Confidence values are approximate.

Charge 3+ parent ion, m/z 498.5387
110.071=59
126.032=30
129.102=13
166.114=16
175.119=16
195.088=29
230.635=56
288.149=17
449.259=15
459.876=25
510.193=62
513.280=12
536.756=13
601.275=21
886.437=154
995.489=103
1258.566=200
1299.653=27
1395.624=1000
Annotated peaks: 175.119 -> y1 +R, 166.114 -> y2^2+ +R, 230.635 -> y3^2+ +E, 288.149 -> y4^2+ +D, 195.088 -> b2 +HG, 510.193 -> b5 +EAD, 886.437 -> y7-98, 536.756 -> y9-98^2+, 601.275 -> y10-98^2+, 1258.566 -> y11-98, 110.071 -> imm H
Proposed sequence: HGEADLS(ph)EDERR, 99%
Mods: phosphorylation on S7
Monoisotopic mass: 1492.5944 Da
Intensity explained: 34%
Bonds covered: 6 of 11
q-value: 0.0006
From protein: Splicing factor Cactin (A0A913X1E5)
Residues: 35-46

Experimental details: This one is from Exaiptasia diaphana. Sample details: material: whole anemones; extract: TiO2 phosphopeptide enrichment after high pH fractionation. Digestion: trypsin. Fragment m/z values are singly charged equivalents where a charge could be assigned, and as recorded otherwise.